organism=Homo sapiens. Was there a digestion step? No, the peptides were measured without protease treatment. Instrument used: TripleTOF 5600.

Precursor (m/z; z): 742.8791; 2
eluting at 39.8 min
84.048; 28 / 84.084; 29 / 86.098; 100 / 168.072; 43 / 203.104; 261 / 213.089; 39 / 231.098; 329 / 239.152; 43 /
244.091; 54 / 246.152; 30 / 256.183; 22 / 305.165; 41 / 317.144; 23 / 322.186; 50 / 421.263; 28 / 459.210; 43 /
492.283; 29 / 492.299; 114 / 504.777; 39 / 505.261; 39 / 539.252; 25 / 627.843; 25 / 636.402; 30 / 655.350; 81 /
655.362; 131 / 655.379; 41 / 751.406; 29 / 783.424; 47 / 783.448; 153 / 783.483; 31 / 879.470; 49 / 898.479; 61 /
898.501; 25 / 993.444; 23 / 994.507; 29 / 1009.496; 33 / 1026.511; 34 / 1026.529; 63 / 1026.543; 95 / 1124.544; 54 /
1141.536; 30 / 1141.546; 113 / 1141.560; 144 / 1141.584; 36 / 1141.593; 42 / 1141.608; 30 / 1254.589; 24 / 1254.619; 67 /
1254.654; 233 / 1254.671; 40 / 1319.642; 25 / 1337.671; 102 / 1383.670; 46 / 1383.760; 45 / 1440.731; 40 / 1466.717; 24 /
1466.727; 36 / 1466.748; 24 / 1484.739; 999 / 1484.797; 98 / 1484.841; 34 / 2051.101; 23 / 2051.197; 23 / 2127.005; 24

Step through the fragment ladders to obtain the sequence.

Taking the precursor at m/z 742.8791 with its charge of 2+, we get a neutral mass of 1483.744 Da.

y series, read from the C-terminus, beginning at water plus a proton (19.018):
y2 322.186: +303.168 = a gap (could be F + R, in either order)
y3 421.263: +99.077 = V
y4 492.299: +71.036 = A
y5 655.362: +163.063 = Y
y6 783.448: +128.086 = K
y7 898.479: +115.031 = D
y8 1026.543: +128.064 = Q
y9 1141.560: +115.017 = D
y10 1254.654: +113.094 = L/I
Final y -> MH+: 230.10 = a gap (could be E + T, or M + V, in either order)

In the b series, reading runs from the N-terminus and begins at a proton (1.007):
b2 231.098: +230.091 = a gap (could be E + T, or M + V, in either order)
b4 459.210: +228.112 = a gap (could be D + L/I, or E + V, or M + P, in either order)
b(n) 993.444: +534.234 = an unassigned stretch
b(n) 1319.642: +326.198 = an unassigned stretch
Gap from the last b ion to MH+ - H2O: 147.10 = F

Joining the ladders at b 1319.642 and y 322.186: 156.07 = R

The steps fix (230.091 Da)LDQDKYAVRF, where a mass stands for residues that they leave open. Each L may be isoleucine.

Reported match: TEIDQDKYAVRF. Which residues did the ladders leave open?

The gap of 230.091 is TE, calculated 230.090.
Peptide mass: 1483.731 Da (calculated).

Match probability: 0.99
Identified fragments:
- imm. L/I, 86.098
- a2, 203.104
- b2-H2O, 213.089
- b2, 231.098
- int(DQ), 244.091
- y2-NH3, 305.165
- y2, 322.186
- y3, 421.263
- b4, 459.210
- y4, 492.299
- y8-NH3++, 505.261
- y5, 655.362
- y6, 783.448
- y7, 898.479
- b8, 993.444
- y8-NH3, 1009.496
- y8, 1026.543
- y9-NH3, 1124.544
- y9, 1141.560
- y10, 1254.654
- b11, 1319.642
- y11, 1383.670
- p, 1484.739